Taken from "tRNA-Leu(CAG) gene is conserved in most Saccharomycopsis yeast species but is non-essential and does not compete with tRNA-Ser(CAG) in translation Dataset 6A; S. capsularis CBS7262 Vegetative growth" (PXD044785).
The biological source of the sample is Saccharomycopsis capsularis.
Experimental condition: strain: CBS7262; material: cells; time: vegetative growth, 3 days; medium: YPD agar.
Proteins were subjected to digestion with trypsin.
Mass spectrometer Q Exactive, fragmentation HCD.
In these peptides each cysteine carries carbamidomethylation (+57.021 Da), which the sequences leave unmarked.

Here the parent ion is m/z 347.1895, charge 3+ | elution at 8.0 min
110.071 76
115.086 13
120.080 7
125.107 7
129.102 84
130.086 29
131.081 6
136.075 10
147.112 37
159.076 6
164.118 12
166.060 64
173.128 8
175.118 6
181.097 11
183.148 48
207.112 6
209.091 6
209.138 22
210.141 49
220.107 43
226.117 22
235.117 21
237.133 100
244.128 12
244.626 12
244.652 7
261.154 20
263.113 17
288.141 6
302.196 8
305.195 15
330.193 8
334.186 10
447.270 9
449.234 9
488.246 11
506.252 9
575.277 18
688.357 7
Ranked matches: unidentified